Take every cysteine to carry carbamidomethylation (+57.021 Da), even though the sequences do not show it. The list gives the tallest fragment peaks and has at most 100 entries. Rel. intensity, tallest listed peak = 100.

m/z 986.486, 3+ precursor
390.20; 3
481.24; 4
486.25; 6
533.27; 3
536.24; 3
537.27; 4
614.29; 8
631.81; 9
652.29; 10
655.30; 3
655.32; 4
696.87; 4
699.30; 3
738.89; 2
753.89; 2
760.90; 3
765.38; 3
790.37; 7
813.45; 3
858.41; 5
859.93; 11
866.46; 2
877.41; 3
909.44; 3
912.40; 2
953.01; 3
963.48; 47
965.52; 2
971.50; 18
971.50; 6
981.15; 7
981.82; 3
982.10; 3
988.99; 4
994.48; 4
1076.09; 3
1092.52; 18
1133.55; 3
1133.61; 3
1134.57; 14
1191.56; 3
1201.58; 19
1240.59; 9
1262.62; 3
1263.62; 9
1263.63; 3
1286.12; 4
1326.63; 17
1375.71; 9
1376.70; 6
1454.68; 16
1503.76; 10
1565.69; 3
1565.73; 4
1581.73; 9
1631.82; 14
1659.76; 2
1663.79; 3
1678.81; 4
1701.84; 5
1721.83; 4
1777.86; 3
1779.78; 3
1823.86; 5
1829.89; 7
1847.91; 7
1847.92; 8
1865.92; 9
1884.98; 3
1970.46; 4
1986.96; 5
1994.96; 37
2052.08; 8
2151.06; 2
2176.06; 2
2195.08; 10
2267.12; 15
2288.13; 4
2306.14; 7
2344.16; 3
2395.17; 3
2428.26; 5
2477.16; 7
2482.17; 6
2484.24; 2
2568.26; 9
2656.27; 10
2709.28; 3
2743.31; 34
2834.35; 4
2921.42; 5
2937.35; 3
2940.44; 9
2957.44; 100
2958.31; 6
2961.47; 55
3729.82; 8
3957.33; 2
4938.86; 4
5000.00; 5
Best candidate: FHLSEPFIYQLQQSFEPTLDFNEK
Posterior probability: 99%
Alternatives: -
Modified residues: none
Formula: C139H197N31O41
Calculated monoisotopic mass: 2956.4283 Da
Matched intensity: 54%
Cleavages seen: 15 of 23
Measured neutral mass: 2956.436 Da
Annotation: 390.20 = y3, 537.27 = y4, 652.29 = y5, 765.38 = y6, 963.48 = y8, 1092.52 = y9, 1326.63 = y11, 1454.68 = y12, 1823.86 = y15, 1986.96 = y16, 2344.16 = y19, 614.29 = b5, 858.41 = b7, 971.50 = b8, 486.25 = b8(2+), 1134.57 = b9, 1262.62 = b10, 631.81 = b10(2+), 1375.71 = b11, 1503.76 = b12, 1631.82 = b13, 859.93 = b14(2+), 1865.92 = b15, 1994.96 = b16, 2306.14 = b19, 2568.26 = b21, 655.30 = y11-17(2+), 1565.73 = y13-17, 1678.81 = y14-17, 2656.27 = y22-17, 1701.84 = b14-17, 1847.91 = b15-18, 988.99 = b16-18(2+), 2176.06 = b18-17, 2288.13 = b19-18, 2957.44 = precursor, 533.27 = int(YQLQ), 1263.63 = b10 iso1

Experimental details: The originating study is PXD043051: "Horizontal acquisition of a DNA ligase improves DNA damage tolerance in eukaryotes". Species: Adineta vaga. The sample was digested using trypsin. Data were collected on timsTOF Pro.